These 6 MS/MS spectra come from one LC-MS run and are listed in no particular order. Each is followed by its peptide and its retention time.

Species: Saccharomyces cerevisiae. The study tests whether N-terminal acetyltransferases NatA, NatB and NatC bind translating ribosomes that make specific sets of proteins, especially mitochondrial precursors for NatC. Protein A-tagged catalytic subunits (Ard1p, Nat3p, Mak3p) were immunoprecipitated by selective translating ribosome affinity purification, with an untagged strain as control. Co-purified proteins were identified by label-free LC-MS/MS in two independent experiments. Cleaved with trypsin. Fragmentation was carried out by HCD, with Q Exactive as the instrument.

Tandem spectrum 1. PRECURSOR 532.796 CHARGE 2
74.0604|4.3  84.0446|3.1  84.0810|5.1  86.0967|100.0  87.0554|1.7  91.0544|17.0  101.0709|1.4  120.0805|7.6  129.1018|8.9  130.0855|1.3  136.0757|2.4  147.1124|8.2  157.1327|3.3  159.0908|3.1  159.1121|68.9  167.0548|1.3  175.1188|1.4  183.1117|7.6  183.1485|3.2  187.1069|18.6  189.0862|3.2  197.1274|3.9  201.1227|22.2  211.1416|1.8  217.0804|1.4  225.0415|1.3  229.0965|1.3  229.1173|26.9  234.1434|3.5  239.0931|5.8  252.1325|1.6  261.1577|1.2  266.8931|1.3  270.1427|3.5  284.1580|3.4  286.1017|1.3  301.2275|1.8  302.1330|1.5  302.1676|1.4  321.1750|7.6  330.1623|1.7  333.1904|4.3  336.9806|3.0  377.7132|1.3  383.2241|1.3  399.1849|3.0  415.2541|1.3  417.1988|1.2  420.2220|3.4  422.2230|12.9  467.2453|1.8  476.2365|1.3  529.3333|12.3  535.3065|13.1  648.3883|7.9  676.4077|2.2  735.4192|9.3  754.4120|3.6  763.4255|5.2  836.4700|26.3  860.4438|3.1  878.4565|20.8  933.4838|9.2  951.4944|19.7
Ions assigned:
y(1)+ +K: 147.1124
y(2)+ +S: 234.1434
y(3)+ +S: 321.1750
y(4)+ +T: 422.2230
y(5)+ +L: 535.3065
y(6)+ +L: 648.3883
y(7)+ +S: 735.4192
y(8)+ +T: 836.4700
y(9)+ +D: 951.4944
b(2)+ +ID: 229.1173
b(3)+ +T: 330.1623
b(4)+ +S: 417.1988
y(1)-H2O+: 129.1018
y(1)-NH3+: 130.0855
y(9)-H2O+: 933.4838
y(9)-H2O++: 467.2453
b(4)-H2O+: 399.1849
a(2)+: 201.1227
a(3)+: 302.1676
int(TS): 189.0862
int(DT): 217.0804
int(TSLL): 415.2541
T immonium: 74.0604
K-NH3 immonium: 84.0810
L/I immonium: 86.0967
Proposed peptide: IDTSLLTSSK [very strong]
RT (min): 40.3

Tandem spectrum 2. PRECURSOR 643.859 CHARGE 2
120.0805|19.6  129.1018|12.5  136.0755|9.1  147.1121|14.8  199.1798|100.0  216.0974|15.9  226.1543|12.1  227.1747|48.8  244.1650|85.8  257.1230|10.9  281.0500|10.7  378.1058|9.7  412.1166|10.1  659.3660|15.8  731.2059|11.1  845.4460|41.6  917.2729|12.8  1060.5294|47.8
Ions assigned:
y(1)+ +K: 147.1121
y(2)+ +P: 244.1650
y(6)+: 659.3660
y(7)+ +W: 845.4460
y(9)+ +SQ: 1060.5294
b(2)+ +IL: 227.1747
y(1)-H2O+: 129.1018
y(2)-H2O+: 226.1543
a(2)+: 199.1798
int(SQ): 216.0974
Proposed peptide: ILSQWSNTIPK [very strong]
RT (min): 46.1

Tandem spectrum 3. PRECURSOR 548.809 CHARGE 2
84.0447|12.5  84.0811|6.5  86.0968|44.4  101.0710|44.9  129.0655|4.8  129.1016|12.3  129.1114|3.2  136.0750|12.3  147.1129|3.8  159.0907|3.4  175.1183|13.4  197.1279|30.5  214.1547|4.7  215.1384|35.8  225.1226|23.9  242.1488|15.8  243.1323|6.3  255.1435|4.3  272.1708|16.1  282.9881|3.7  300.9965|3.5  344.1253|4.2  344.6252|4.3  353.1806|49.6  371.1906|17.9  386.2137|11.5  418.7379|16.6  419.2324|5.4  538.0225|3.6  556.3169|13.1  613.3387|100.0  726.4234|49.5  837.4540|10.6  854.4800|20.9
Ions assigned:
y(1)+ +R: 175.1183
y(2)+ +P: 272.1708
y(3)+ +N: 386.2137
y(5)+ +GL: 556.3169
y(6)+ +G: 613.3387
y(7)+ +L: 726.4234
y(8)+ +Q: 854.4800
b(2)+ +EL: 243.1323
b(3)+ +Q: 371.1906
y(2)-NH3+: 255.1435
y(8)-NH3+: 837.4540
y(8)-NH3++: 419.2324
b(2)-H2O+: 225.1226
b(3)-H2O+: 353.1806
a(2)+: 215.1384
int(LQ-CO): 214.1547
int(LQ): 242.1488
E-H2O immonium: 84.0447
L/I immonium: 86.0968
Q immonium: 101.0710
R immonium: 129.1114
Proposed peptide: ELQLGGLNPR [very strong]
RT (min): 42.9

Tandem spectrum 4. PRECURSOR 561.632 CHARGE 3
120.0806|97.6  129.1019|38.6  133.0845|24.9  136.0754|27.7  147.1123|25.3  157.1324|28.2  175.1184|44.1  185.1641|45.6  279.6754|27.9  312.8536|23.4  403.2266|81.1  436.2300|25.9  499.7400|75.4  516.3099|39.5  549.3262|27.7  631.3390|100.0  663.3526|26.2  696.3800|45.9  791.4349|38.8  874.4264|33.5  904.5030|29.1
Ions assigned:
y(1)+ +R: 175.1184
y(3)+ +LD: 403.2266
y(4)+ +I: 516.3099
y(5)+ +D: 631.3390
y(7)+ +NE: 874.4264
b(4)+: 436.2300
b(6)+ +IF: 696.3800
F immonium: 120.0806
Proposed peptide: GQHIIFLNEDILDR [very strong]
RT (min): 58.2

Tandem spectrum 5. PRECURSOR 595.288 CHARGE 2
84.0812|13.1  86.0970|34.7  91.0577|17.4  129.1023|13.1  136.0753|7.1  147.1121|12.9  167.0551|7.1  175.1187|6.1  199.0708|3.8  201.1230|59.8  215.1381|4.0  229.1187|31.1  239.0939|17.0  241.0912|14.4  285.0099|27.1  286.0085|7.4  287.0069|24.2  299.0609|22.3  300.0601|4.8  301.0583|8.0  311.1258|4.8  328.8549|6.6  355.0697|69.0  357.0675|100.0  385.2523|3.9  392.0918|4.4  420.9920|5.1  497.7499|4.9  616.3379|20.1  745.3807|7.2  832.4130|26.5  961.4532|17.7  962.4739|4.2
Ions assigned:
y(1)+ +R: 175.1187
y(3)+ +PI: 385.2523
y(6)+ +GSS: 616.3379
y(7)+ +E: 745.3807
y(8)+ +S: 832.4130
y(9)+ +E: 961.4532
b(2)+ +DL: 229.1187
a(2)+: 201.1230
L/I immonium: 86.0970
Proposed peptide: DLESEGSSPIR [very strong]
RT (min): 32.6

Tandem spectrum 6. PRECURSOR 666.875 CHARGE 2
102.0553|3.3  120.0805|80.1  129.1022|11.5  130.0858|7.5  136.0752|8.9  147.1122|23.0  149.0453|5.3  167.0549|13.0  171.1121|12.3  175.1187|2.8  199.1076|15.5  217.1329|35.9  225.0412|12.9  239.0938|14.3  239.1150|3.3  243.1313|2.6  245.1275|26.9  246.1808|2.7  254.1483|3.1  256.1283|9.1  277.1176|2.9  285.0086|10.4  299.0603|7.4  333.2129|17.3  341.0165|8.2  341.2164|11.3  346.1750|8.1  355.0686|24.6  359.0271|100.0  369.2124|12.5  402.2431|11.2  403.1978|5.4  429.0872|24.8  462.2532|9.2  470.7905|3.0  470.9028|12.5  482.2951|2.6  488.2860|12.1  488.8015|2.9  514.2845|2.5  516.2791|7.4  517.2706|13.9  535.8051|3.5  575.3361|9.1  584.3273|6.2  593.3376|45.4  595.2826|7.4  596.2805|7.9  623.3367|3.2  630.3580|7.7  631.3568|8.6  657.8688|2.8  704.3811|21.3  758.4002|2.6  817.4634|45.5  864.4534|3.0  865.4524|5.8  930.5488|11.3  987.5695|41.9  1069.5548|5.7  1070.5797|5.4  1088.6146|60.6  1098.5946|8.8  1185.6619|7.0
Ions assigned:
y(1)+ +K: 147.1122
y(2)+ +V: 246.1808
y(3)+ +S: 333.2129
y(4)+ +E: 462.2532
y(5)+ +L: 575.3361
y(6)+ +E: 704.3811
y(7)+ +L: 817.4634
y(8)+ +I: 930.5488
y(9)+ +G: 987.5695
y(10)+ +T: 1088.6146
y(11)+ +P: 1185.6619
y(11)++: 593.3376
b(2)+ +FP: 245.1275
b(3)+ +T: 346.1750
b(4)+ +G: 403.1978
b(5)+ +I: 516.2791
b(7)+ +LE: 758.4002
y(1)-H2O+: 129.1022
y(1)-NH3+: 130.0858
y(10)-H2O++: 535.8051
y(11)-H2O++: 584.3273
b(10)-H2O+: 1069.5548
a(2)+: 217.1329
a(5)+: 488.2860
prec-H2O++: 657.8688
int(GI): 171.1121
int(PT): 199.1076
int(LE): 243.1313
int(PTG): 256.1283
int(PTGI): 369.2124
int(PTGIL): 482.2951
E immonium: 102.0553
F immonium: 120.0805
Proposed peptide: FPTGILELESVK [very strong]
RT (min): 62.4